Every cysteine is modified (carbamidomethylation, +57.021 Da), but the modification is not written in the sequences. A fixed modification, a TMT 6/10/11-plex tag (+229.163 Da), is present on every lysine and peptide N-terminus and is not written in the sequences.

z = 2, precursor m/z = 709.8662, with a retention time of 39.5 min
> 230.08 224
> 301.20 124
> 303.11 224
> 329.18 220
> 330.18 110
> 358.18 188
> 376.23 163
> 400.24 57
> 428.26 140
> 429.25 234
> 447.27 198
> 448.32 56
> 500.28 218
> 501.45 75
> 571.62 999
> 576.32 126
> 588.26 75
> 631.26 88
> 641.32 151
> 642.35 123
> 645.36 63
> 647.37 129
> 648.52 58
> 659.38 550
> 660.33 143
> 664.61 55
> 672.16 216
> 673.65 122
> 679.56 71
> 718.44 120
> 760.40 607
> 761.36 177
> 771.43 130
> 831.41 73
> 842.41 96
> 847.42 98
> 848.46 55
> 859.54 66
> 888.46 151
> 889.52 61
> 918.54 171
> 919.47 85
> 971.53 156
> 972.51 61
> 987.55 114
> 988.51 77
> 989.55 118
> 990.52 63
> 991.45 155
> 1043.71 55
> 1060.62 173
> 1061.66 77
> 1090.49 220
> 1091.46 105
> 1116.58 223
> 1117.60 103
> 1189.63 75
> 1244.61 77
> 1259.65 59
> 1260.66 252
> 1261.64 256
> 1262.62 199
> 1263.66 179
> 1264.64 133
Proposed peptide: VVCGDQVEQR [0.99]
Modified residues: only the fixed ones | Precursor error: -0.6 ppm | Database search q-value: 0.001 | Stretches of unproven order: none
Annotated peaks:
ion	m/z
a1	301.20
y2	303.11
b1	329.18
a2	400.24
b2	428.26
b3	588.26
y5-H2O	641.32
b4	645.36
y5	659.38
y5 M+1	660.33
b5	760.40
b5 M+1	761.36
y7	831.41
b6	888.46
b6 M+1	889.52
b7	987.55
b7 M+1	988.51
y8	991.45
y9	1090.49
y9 M+1	1091.46
b8	1116.58
b8 M+1	1117.60
b9	1244.61

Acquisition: Organism: Pelagomonas calceolata. Cleaved with trypsin. The instrument was LTQ Orbitrap Velos, and the fragmentation method was CID. Fragment m/z values are accurate only to about 0.5.